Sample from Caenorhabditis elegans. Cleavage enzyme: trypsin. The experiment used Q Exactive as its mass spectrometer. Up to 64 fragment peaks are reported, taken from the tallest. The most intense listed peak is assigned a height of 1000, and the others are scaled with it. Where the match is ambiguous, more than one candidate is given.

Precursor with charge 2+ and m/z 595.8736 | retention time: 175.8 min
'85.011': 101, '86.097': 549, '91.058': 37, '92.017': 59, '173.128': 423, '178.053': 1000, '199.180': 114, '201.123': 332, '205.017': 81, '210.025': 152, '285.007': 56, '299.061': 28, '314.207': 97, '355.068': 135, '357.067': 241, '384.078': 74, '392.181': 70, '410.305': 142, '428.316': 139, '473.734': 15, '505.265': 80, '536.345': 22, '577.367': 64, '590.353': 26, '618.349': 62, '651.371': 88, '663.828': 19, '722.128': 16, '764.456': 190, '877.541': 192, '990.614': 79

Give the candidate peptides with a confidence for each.
#1 SLILLDYLLK (0.99)

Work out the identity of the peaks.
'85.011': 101 unassigned, '86.097': 549 immonium L/I, '91.058': 37 unassigned, '92.017': 59 unassigned, '173.128': 423 a2+, '178.053': 1000 unassigned, '199.180': 114 unassigned, '201.123': 332 b2+, '205.017': 81 unassigned, '210.025': 152 unassigned, '285.007': 56 unassigned, '299.061': 28 unassigned, '314.207': 97 b3+, '355.068': 135 unassigned, '357.067': 241 unassigned, '384.078': 74 unassigned, '392.181': 70 int. LDY, '410.305': 142 unassigned, '428.316': 139 unassigned, '473.734': 15 unassigned, '505.265': 80 int. LLDY, '536.345': 22 y4+, '577.367': 64 unassigned, '590.353': 26 unassigned, '618.349': 62 unassigned, '651.371': 88 y5+, '663.828': 19 unassigned, '722.128': 16 unassigned, '764.456': 190 y6+, '877.541': 192 y7+, '990.614': 79 y8+

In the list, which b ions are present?
b2 and b3.

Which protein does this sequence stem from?
ENTH domain-containing protein (rsd-3, Q18453), residues 102 to 111.